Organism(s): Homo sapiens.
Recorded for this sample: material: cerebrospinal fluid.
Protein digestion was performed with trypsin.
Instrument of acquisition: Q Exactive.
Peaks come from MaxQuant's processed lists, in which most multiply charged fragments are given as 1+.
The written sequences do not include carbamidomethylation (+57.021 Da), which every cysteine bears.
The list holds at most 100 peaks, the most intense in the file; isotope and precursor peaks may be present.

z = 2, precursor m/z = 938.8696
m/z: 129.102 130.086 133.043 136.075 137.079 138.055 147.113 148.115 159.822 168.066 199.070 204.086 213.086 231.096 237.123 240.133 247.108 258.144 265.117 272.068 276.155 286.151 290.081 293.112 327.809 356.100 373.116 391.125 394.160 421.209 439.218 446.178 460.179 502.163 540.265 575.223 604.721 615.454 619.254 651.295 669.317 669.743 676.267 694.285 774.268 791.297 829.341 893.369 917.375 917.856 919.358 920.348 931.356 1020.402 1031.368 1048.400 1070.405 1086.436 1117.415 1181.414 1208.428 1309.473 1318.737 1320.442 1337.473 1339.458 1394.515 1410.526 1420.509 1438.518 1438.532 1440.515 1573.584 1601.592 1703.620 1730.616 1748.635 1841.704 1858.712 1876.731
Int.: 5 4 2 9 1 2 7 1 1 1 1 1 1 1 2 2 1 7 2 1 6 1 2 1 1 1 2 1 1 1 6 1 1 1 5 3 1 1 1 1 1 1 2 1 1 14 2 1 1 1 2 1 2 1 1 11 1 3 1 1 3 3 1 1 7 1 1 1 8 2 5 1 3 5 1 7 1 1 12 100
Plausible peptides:
* RECETDQECETYEK (confident, 99%)
Molecular formula: C73H113N21O33S2; Calculated mass: 1875.7251 Da; Matched intensity: 87%; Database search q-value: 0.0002; Organism: Homo sapiens; Stretches of unproven order: R1-E2
Interpreted peaks:
ion	m/z
precursor	1876.731
b(6)	791.297
b(8)	1048.400
Imm-Y	136.075
b(11)-18	1420.509
b(13)	1730.616
y(1)	147.113
y(2)-18	258.144
b(10)	1337.473
y(3)	439.218
y(2)	276.155
y(4)	540.265
y(1)-18	129.102
b(12)	1601.592
y(1)-17	130.086
y(8)	1086.436
b(9)	1208.428
b(4)	575.223
y(12)-18	1573.584
a(10)	1309.473
int EC	290.081
b(7)	919.358
int CET-18	373.116
int TY	265.117
y(6)	829.341
b(11)	1438.518
int TY-28	237.123
b(5)	676.267
Imm-C(cam)	133.043
int CET	391.125
a(8)	1020.402
a(11)	1410.526
int YE	293.112
b(6)-17	774.268
b(2)	286.151
y(13)-17	1703.620
int EC-18	272.068
y(5)-18	651.295
b(10)-17	1320.442
Imm-Y iso1	137.079
b(9)^2	604.721
b(8)-17	1031.368
int ET	231.096
y(1) iso1	148.115
int ET-18	213.086
b(7)^2	460.179
b(3)	446.178
int ETY	394.160
y(3)-18	421.209
int TY-18	247.108